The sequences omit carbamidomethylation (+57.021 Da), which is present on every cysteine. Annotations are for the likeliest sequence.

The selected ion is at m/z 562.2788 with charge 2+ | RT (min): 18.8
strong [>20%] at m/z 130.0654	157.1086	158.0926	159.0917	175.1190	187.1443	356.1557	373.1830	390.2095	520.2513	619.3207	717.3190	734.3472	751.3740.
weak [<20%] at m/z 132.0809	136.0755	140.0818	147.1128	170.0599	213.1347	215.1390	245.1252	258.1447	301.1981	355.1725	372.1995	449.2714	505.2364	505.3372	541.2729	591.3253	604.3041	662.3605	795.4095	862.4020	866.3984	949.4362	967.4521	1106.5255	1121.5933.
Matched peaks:
175.1190,y1
390.2095,y3
505.2364,y4
604.3041,y5
751.3740,y6
866.3984,y7
967.4521,y8
373.1830,b3
520.2513,b4
619.3207,b5
734.3472,b6
862.4020,b7
949.4362,b8
157.1086,y1-H2O
158.0926,y1-NH3
245.1252,y2-NH3
372.1995,y3-H2O
355.1725,b3-H2O
356.1557,b3-NH3
717.3190,b6-NH3
591.3253,a5
Candidates, best first:
1) RTDFVDQSR (0.99)
Formula: C46H74N16O17; Calculated monoisotopic mass: 1122.5418 Da; Precursor mass error: +1.1 ppm; Intensity explained: 69%; From protein: Sushi, nidogen and EGF-like domain-containing protein 1 (SNED1, F6RXB8); Position in protein: 961-969; Protein's organism: Equus caballus; Observed mass: 1122.543 Da

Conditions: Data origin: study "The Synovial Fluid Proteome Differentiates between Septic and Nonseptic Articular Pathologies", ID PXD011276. The sample derives from Equus caballus. The sample: material: synovial fluid; health: osteochondrosis; extract: ProteoMiner low-abundance protein enrichment, on-bead tryptic digest. Protease for the digest: trypsin. Data acquired on Q Exactive.